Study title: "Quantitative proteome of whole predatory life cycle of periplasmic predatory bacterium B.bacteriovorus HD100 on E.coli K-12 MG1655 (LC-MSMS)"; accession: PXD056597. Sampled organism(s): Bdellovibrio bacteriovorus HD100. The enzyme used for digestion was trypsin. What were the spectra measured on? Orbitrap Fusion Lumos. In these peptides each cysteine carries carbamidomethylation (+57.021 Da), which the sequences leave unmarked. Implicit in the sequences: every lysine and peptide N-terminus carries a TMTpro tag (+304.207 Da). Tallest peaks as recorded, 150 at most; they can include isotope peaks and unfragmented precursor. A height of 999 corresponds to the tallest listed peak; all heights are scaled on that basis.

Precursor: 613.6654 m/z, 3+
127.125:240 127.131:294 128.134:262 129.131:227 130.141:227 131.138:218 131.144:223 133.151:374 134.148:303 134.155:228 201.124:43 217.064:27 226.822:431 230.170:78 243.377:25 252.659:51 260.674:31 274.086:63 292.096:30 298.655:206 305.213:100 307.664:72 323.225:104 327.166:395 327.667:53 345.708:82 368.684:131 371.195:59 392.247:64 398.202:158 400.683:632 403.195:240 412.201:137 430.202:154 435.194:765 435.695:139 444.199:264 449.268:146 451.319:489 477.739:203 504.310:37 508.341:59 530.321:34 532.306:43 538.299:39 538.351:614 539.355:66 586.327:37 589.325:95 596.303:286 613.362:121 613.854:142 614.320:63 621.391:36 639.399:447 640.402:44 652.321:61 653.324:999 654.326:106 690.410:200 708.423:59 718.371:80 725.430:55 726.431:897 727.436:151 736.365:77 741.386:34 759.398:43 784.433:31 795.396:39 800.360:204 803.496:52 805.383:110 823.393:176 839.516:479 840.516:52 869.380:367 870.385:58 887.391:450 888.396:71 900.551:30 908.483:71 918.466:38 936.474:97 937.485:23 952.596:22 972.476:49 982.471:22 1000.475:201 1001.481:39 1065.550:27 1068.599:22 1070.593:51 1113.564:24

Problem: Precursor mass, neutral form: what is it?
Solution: 1837.974 Da. Working: subtract the proton mass 1.00728 from the m/z, then multiply by 3.

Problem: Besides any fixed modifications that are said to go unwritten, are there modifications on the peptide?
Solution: The answer is yes: oxidation on M3 and oxidation on M5.

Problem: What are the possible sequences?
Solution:
1. SGM[Oxidation]GM[Oxidation]SIISTSK (prob. 99%)

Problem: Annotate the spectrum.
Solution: reporter at 127.125 | reporter at 127.131 | reporter at 128.134 | reporter at 129.131 | reporter at 130.141 | reporter at 131.138 | reporter at 131.144 | reporter at 133.151 | reporter at 134.148 | reporter at 134.155 | internal SI at 201.124 | y2-H2O++ at 260.674 | internal GM[Oxidation]S-H2O at 274.086 | internal GM[Oxidation]S at 292.096 | whole tag at 305.213 | b1 at 392.247 | b2 at 449.268 | y1 at 451.319 | b3-CH4SO at 532.306 | y2 at 538.351 | y2 M+1 at 539.355 | b4-CH4SO at 589.325 | b3 at 596.303 | y3-H2O at 621.391 | y3 at 639.399 | y3 M+1 at 640.402 | b4 at 653.324 | b4 M+1 at 654.326 | y4-H2O at 708.423 | y4 at 726.431 | y4 M+1 at 727.436 | b5-CH4SO at 736.365 | b5 at 800.360 | b6-CH4SO at 823.393 | y5 at 839.516 | y5 M+1 at 840.516 | b6-H2O at 869.380 | b6-H2O M+1 at 870.385 | b6 at 887.391 | b6 M+1 at 888.396 | b7-CH4SO at 936.474 | b7-CH4SO M+1 at 937.485 | y6 at 952.596 | a7 at 972.476 | b7-H2O at 982.471 | b7 at 1000.475 | b7 M+1 at 1001.481 | b8 at 1113.564

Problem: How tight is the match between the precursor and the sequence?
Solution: The calculated value is m/z 613.6664, and the resulting error is -1.7 ppm.

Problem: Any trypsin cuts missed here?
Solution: None.

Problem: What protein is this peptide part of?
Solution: Small ribosomal subunit protein uS8 (rpsH, Q6MJ26), residues 96 to 107.

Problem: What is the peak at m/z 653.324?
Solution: Assignment for m/z 653.324: b4, i.e. the first 4 residues (SGMG), charge 1+.